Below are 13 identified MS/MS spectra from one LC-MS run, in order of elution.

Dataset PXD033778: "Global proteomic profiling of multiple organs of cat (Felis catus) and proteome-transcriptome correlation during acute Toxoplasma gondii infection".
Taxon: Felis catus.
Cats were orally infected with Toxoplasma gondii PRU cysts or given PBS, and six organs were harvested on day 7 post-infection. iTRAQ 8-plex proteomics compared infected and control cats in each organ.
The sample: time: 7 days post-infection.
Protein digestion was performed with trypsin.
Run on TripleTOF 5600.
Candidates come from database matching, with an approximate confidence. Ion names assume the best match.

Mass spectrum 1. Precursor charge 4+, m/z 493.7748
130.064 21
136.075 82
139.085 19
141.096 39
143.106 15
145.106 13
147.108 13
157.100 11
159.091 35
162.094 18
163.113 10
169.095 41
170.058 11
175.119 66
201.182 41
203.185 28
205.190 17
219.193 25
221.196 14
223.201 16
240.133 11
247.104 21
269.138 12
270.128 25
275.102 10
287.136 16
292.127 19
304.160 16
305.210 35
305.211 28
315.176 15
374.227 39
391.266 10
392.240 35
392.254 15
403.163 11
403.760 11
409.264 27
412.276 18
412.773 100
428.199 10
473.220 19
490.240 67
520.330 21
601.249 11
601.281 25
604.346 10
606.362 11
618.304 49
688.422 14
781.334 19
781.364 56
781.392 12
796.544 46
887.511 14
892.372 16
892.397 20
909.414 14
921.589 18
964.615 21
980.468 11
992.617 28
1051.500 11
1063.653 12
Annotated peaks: y1+ +R 175.119 | y2+ +E 304.160 | y3+ +W 490.240 | y4+ +Q 618.304 | y5+ +Y 781.364 | y6+ +Q 909.414 | y7+ +A 980.468 | y8+ +A 1051.500 | b1+ +(itraq8)-S 392.240 | b2++ +K(itraq8) 412.773 | b3+ +P 921.589 | b4+ +A 992.617 | b5+ +A 1063.653 | y2-NH3+ 287.136 | y3-NH3+ 473.220 | y4-NH3+ 601.281 | y6-NH3+ 892.397 | a2+ 796.544 | int PA 169.095 | int PAA 240.133 | int QY 292.127 | imm(Y) 136.075 | imm(W) 159.091 | cleaved tag 305.211
Likeliest peptide: (itraq8)-SK(itraq8)PAAQYQWER
Chance of being right: 0.99

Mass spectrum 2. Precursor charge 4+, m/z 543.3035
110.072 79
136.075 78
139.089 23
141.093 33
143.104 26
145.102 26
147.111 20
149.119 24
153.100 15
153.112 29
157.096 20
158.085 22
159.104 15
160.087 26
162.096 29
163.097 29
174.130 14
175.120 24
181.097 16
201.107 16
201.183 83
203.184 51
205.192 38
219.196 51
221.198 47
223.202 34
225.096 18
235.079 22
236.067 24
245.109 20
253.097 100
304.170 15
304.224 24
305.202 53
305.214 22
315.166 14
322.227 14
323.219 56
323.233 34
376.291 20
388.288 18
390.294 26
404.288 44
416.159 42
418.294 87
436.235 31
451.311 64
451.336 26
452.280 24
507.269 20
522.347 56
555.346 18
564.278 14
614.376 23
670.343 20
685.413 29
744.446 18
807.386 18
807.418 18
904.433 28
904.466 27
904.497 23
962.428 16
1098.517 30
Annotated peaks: y1+ +R 175.120 | y3+ +NF 436.235 | y7+ 807.418 | y8+ +P 904.466 | b1+ +(itraq8)-V 404.288 | a1+ 376.291 | cleaved tag 305.214
Likeliest peptide: (itraq8)-VPM(ox)ADK(itraq8)PGNTVNFR
Chance of being right: 0.90

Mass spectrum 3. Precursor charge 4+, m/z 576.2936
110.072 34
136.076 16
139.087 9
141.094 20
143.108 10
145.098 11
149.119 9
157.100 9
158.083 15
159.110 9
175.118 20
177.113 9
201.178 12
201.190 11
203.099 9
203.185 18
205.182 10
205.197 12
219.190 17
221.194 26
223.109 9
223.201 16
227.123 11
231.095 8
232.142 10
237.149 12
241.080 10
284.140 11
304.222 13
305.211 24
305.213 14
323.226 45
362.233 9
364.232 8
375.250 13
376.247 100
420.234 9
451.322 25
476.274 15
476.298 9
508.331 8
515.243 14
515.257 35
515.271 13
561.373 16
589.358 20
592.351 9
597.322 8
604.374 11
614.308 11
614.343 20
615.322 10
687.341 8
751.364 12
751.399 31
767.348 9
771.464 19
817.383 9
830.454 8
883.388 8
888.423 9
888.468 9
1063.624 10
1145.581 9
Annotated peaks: y1+ +R 175.118 | y2+ +G 232.142 | y5+ +GPE 515.257 | y6+ +V 614.343 | y7+ +H 751.399 | y8+ +H 888.468 | y10+ +WA 1145.581 | y14++ 817.383 | b1+ +(itraq8)-A 376.247 | imm(H) 110.072 | cleaved tag 305.213
Likeliest peptide: (itraq8)-APPVTEEEWAHHVGPEGR
Chance of being right: 0.90

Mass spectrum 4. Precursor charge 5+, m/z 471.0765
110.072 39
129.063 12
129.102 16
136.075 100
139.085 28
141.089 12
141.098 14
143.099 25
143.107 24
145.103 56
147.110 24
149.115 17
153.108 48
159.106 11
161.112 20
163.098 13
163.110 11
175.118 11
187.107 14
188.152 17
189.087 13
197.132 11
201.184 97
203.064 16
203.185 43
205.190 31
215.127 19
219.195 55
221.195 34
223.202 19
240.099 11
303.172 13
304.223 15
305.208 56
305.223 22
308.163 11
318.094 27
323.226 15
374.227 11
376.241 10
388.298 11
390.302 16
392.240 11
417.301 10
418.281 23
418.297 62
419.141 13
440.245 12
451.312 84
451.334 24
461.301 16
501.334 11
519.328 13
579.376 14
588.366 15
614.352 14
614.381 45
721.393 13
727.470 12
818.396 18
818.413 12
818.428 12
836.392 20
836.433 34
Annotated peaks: y1+ +K(itraq8) 451.312 | y2+ +Y 614.381 | y3+ +I 727.470 | b1+ +(itraq8)-L 418.297 | b4+ +TSD 721.393 | b5+ +D 836.433 | b2-H2O+ 501.334 | b3-H2O+ 588.366 | b5-H2O+ 818.413 | a1+ 390.302 | int SDD 318.094 | int TSDD 419.141 | imm(Y) 136.075
Likeliest peptide: (itraq8)-LTSDDVK(itraq8)EQIYK(itraq8)
Chance of being right: 0.99

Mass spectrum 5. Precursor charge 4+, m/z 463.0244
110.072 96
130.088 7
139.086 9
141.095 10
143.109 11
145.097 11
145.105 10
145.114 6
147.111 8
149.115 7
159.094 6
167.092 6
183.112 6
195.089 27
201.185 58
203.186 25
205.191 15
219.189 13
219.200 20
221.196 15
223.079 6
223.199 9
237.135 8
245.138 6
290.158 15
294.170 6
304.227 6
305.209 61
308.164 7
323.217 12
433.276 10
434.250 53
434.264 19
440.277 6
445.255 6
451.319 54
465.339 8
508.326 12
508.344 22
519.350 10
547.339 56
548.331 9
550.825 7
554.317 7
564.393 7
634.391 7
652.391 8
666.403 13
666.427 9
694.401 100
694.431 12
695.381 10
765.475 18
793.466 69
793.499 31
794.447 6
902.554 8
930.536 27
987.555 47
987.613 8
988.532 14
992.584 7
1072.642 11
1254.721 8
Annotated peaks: y1+ +K(itraq8) 451.319 | y2+ +G 508.344 | y4+ +GS 652.391 | b1+ +(itraq8)-E 434.250 | b2+ +L 547.339 | b3+ +F 694.401 | b4+ +V 793.466 | b5+ +H 930.536 | b6+ +G 987.555 | b7++ +L 550.825 | b9+ +PG 1254.721 | y4-H2O+ 634.391 | a2+ 519.350 | a3+ 666.403 | a4+ 765.475 | int HG-CO 167.092 | int HG 195.089 | int VH 237.135 | imm(H) 110.072
Likeliest peptide: (itraq8)-ELFVHGLPGSGK(itraq8)
Chance of being right: 0.99

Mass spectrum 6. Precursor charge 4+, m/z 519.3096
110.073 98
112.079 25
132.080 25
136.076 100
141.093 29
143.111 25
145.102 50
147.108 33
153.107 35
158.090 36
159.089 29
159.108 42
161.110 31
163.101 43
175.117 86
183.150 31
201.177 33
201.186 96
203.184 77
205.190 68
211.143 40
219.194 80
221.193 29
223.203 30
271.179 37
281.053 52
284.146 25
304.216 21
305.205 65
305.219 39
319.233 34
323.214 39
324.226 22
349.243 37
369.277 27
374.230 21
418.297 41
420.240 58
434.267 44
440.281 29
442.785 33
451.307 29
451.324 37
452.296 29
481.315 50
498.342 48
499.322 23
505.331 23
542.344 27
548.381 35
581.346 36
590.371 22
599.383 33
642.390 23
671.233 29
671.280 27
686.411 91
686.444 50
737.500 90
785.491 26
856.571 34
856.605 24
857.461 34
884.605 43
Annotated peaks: y1+ +R 175.117 | y4+ +PLL 498.342 | y5+ +T 599.383 | y6+ +S 686.411 | y7+ +V 785.491 | b1+ +(itraq8)-K(itraq8) 737.500 | b2++ +F 442.785 | b4++ +YN 581.346 | y1-NH3+ 158.090 | y2-NH3+ 271.179 | y4-NH3+ 481.315 | a2+ 856.571 | int PLL 324.226 | imm(Y) 136.076
Likeliest peptide: (itraq8)-K(itraq8)FYNQVSTPLLR
Chance of being right: 0.99

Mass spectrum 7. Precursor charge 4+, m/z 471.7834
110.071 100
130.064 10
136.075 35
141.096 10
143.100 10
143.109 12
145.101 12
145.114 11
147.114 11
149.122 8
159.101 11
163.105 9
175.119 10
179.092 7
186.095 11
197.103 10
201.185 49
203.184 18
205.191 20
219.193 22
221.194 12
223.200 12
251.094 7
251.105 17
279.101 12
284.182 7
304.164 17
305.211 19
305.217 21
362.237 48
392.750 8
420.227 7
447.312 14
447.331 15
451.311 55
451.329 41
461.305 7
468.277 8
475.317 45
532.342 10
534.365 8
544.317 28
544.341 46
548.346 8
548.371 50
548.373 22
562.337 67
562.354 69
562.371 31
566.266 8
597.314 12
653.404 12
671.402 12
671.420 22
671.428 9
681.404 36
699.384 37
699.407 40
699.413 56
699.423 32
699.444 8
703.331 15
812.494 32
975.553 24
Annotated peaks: y1+ +K(itraq8) 451.311 | y2+ +P 548.371 | b1+ +(itraq8)-G 362.237 | b2+ +I 475.317 | b3+ +S 562.354 | b4+ +H 699.407 | b5+ +I 812.494 | b6+ +Y 975.553 | b3-H2O+ 544.341 | b4-H2O+ 681.404 | a2+ 447.331 | imm(H) 110.071 | imm(Y) 136.075 | cleaved tag 305.211
Likeliest peptide: (itraq8)-GISHIYLFTPK(itraq8)
Chance of being right: 0.99

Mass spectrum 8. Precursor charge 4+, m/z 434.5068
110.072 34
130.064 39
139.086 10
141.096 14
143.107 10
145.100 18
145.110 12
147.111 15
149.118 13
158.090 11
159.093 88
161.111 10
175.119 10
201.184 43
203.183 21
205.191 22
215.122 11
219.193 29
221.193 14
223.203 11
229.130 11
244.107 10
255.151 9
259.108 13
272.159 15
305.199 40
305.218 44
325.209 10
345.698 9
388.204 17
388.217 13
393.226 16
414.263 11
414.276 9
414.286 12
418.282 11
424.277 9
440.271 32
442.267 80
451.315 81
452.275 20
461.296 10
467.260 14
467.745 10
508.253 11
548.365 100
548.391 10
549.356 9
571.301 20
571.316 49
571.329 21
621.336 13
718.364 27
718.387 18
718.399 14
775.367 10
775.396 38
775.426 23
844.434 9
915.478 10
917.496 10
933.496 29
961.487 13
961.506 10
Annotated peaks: y1+ +K(itraq8) 451.315 | y2+ +P 548.365 | b1+ +(itraq8)-H 442.267 | b2+ +E 571.316 | b3+ +F 718.387 | b4+ +G 775.396 | b4++ 388.204 | b5+ +W 961.487 | a1+ 414.276 | imm(H) 110.072 | imm(W) 159.093
Likeliest peptide: (itraq8)-HEFGWLLPK(itraq8)
Chance of being right: 0.99

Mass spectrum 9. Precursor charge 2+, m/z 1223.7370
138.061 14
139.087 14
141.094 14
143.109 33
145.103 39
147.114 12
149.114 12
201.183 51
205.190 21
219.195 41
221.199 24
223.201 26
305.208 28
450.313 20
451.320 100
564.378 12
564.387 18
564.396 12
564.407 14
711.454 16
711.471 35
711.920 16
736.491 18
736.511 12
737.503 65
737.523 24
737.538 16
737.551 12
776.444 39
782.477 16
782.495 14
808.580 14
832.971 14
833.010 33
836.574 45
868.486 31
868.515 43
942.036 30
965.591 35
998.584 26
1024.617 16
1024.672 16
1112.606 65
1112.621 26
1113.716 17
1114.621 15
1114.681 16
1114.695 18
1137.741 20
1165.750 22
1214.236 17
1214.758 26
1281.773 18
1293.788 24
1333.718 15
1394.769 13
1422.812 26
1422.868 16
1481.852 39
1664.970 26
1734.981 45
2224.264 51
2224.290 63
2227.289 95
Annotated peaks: y1+ +K(itraq8) 451.320 | y2+ +L 564.407 | y3+ +F 711.471 | y4+ +A 782.495 | y6+ +EI 1024.617 | y10+ 1481.852 | b1+ +(itraq8)-K(itraq8) 737.523 | b2+ +V 836.574 | b5+ +ESL 1165.750 | b6+ +Q 1293.788 | b7+ +E 1422.868 | b7++ 711.920 | b8++ +E 776.444 | b9+ +I 1664.970 | b10++ +A 868.515 | b11++ +F 942.036 | b12++ +L 998.584 | a2+ 808.580 | a5+ 1137.741
Likeliest peptide: (itraq8)-K(itraq8)VESLQEEIAFLK(itraq8)
Chance of being right: 0.99

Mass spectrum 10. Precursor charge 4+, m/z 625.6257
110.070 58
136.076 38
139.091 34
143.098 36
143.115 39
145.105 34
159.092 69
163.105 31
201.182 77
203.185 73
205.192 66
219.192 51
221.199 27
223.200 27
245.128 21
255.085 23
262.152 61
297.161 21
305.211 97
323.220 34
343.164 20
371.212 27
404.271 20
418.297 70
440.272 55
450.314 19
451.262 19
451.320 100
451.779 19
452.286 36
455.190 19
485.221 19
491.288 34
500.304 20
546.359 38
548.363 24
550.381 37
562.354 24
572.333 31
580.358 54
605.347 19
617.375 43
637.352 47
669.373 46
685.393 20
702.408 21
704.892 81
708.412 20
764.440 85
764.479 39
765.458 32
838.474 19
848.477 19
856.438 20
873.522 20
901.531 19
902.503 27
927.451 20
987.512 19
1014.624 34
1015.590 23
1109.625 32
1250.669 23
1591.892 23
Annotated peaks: y1+ +K(itraq8) 451.320 | y2+ +E 580.358 | y7++ 546.359 | b3++ +(itraq8)-K(itraq8)ED 491.288 | b5++ +EV 605.347 | b6++ +Q 669.373 | b7++ +A 704.892 | y2-H2O+ 562.354 | b10-H2O++ 838.474 | cleaved tag 305.211
Likeliest peptide: (itraq8)-K(itraq8)EDEVQAIATLIEK(itraq8)
Chance of being right: 0.90

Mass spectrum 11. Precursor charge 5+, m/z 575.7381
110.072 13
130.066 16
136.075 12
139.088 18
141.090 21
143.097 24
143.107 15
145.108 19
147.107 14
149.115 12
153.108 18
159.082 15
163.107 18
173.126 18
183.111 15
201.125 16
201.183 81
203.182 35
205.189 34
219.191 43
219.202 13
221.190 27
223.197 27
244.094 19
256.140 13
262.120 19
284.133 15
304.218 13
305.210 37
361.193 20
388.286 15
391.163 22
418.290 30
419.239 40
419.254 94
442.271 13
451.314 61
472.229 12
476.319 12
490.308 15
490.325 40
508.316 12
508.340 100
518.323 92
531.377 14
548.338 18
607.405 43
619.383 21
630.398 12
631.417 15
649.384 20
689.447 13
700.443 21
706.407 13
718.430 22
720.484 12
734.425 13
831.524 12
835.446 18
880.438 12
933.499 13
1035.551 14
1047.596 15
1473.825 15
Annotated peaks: y1+ +K(itraq8) 451.314 | y2+ +G 508.340 | y3+ +V 607.405 | y4+ +L 720.484 | b1+ +(itraq8)-N 419.254 | b2+ +V 518.323 | b3+ +L 631.417 | b4+ +S 718.430 | b5+ +L 831.524 | b7+ +TD 1047.596 | a2+ 490.325 | int FNE 391.163 | int TDK(itraq8) 649.384 | int TDK(itraq8)G 706.407 | cleaved tag 305.210
Likeliest peptide: (itraq8)-NVLSLTDK(itraq8)GEVFNELVGK(itraq8)
Chance of being right: 0.99

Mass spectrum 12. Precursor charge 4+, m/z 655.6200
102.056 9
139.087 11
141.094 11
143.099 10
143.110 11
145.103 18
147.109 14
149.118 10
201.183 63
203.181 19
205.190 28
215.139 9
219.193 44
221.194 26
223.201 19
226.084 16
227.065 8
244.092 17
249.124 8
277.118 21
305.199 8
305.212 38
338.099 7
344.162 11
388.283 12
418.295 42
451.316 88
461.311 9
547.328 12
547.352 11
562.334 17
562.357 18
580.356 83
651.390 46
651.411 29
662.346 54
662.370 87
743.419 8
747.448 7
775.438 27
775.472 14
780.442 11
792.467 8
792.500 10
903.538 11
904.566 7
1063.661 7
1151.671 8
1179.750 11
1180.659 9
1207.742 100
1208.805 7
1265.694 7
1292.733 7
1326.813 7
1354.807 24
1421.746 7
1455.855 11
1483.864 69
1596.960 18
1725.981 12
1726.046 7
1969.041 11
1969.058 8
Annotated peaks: y1+ +K(itraq8) 451.316 | y2+ +E 580.356 | y3+ +A 651.390 | y4+ +E 780.442 | b1+ +(itraq8)-I 418.295 | b2+ +E 547.328 | b3+ +D 662.370 | b4+ +I 775.438 | b5+ +K(itraq8) 1207.742 | b6+ +F 1354.807 | b7+ +E 1483.864 | b8+ +L 1596.960 | b9+ +E 1725.981 | b11+ +NE 1969.058 | y2-H2O+ 562.357 | a4+ 747.448 | a5+ 1179.750 | a6+ 1326.813 | a7+ 1455.855 | int EN 244.092 | int FE-CO 249.124 | int FE 277.118 | imm(E) 102.056 | cleaved tag 305.212
Likeliest peptide: (itraq8)-IEDIK(itraq8)FELENEAEK(itraq8)
Chance of being right: 0.99

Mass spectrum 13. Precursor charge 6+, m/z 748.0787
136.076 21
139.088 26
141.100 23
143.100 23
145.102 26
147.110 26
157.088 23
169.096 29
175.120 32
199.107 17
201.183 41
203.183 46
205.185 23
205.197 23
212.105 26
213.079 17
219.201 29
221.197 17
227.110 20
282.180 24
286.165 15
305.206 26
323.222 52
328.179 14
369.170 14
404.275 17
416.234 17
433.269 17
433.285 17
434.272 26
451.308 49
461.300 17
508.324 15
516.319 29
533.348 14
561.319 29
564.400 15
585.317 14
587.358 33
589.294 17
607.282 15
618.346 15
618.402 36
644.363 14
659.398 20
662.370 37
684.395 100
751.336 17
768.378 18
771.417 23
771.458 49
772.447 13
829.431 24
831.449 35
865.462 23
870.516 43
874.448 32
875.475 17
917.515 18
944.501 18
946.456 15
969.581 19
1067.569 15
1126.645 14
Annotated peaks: y1+ +R 175.120 | y4+ +LLD 516.319 | y5+ +A 587.358 | y6+ +P 684.395 | y8+ +VS 870.516 | y9+ +V 969.581 | b1+ +(itraq8)-Q 433.269 | b2+ +Q 561.319 | b3+ +T 662.370 | b5+ +PD 874.448 | b3-H2O+ 644.363 | int PAL 282.180 | int PEK(itraq8) 659.398 | int PEK(itraq8)GD 831.449 | imm(Y) 136.076
Likeliest peptide: (itraq8)-QQTPDK(itraq8)PSPNMFYIDPEK(itraq8)GDIVTVVSPALLDR
Chance of being right: 0.90